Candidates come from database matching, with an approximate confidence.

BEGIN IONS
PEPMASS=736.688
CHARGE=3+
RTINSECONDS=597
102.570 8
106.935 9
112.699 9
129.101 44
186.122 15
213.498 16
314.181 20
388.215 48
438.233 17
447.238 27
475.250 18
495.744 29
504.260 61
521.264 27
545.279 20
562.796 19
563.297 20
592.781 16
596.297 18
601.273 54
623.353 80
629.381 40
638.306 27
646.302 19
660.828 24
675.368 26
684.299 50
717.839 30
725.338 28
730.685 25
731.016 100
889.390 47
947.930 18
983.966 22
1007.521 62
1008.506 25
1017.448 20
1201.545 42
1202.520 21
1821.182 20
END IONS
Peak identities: 102.570: y2++ +GK; 388.215: y4 +PS; 475.250: y5 +S; 646.302: y7 +GN; 889.390: y9 +DQ; 1017.448: y10 +Q; 1201.545: y12 +PS; 601.273: y12++; 947.930: y18++; 314.181: b4; 447.238: b9++; 1007.521: b10 +N; 504.260: b10++; 596.297: b12++ +PS; 717.839: b14++ +QD; 129.101: y1-H2O; 186.122: y2-H2O; 438.233: b9-H2O++; 495.744: b10-NH3++; 730.685: precursor-H2O+++; 731.016: precursor-NH3+++
Shortlist:
* GGKAHRGTQNPSQDQGNSPSGK [strong]
PTMs: none
Formula: C87H142N34O34
From protein: Semenogelin-1 (SEMG1, P04279)
Species: Homo sapiens
Order not fixed by the main ion series: G1-A4, H5-Q9, P11-S12, G16-N17, P19-S20, G21-K22

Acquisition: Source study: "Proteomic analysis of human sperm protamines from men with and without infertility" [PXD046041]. Organism of origin: Homo sapiens. The sample: material: sperm; extract: acid-extracted protamines, gel bands of protamine 1 and 2. Digestion: trypsin. The measurements were made on Orbitrap Fusion Lumos.